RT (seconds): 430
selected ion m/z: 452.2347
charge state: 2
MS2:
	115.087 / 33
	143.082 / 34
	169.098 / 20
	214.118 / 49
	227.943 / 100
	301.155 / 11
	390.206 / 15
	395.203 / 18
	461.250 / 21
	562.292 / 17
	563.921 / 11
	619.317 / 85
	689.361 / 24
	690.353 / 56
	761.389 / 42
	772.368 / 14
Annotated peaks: 390.21 -> y4 | 461.25 -> y5 | 562.29 -> y6 | 619.32 -> y7 | 690.35 -> y8 | 761.39 -> y9 | 143.08 -> b2 | 214.12 -> b3 | 301.16 -> y7-H2O++ | 115.09 -> a2
Peptide call: AAAAGTAAGSR
Match confidence: secure
Lower-ranked matches: nothing close
PTMs: none; Elemental formula: C35H62N14O14; Theoretical neutral mass: 902.4570 Da; Precursor error: -2.4 ppm; Explained intensity: 66%; Backbone bonds with an ion: 6 of 10; Species: Heterocephalus glaber; Measured neutral mass: 902.455 Da; Stretches of unproven order: A8-R11

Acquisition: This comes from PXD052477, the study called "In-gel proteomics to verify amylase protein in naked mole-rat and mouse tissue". The study's record names Mus musculus and Heterocephalus glaber. The sample: extract: in-gel tryptic digest. The proteins were cleaved with trypsin. Measured on Orbitrap Exploris 480 (HCD).